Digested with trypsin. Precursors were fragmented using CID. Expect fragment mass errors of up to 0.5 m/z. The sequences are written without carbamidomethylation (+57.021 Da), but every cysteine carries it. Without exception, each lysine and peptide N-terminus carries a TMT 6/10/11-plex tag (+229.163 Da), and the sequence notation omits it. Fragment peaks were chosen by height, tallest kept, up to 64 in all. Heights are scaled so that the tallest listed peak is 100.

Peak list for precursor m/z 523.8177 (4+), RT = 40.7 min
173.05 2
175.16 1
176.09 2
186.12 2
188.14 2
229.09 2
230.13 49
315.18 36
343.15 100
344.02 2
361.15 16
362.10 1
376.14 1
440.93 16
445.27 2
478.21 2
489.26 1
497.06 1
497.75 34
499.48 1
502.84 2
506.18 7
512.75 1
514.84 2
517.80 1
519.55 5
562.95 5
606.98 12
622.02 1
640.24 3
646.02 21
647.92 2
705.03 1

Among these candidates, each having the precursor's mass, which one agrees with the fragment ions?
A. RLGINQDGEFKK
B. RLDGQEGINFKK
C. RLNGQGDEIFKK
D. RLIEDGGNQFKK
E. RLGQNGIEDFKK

Answer: E (RLGQNGIEDFKK). Looking at matched b and y ions, we get 6 for A, 6 for B, 7 for C, 5 for D and 10 for E.

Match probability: 99%
Assigned peaks:
b4++ 343.15
y3++ 440.93
parent-H2O++++ 519.55
y5++ 562.95
b9++ 606.98